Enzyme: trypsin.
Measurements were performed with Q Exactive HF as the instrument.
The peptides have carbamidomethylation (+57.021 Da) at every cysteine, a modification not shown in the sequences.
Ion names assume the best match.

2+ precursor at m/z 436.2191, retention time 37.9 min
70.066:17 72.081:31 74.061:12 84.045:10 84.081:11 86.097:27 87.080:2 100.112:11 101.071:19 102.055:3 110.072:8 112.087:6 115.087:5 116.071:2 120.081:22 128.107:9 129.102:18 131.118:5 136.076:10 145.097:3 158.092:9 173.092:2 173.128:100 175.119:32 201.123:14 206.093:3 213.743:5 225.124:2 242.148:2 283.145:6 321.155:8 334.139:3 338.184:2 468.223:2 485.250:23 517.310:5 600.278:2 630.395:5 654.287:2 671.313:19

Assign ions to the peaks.
175.119	y1
338.184	y2
485.250	y3
600.278	y4
671.313	y5
201.123	b2
158.092	y1-17
321.155	y2-17
468.223	y3-17
654.287	y5-17
74.061	a1
173.128	a2
334.139	internal-ADF
72.081	imm V
112.087	imm R-17
120.081	imm F
136.076	imm Y

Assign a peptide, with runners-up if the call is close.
{"TVADFYR": "99%"}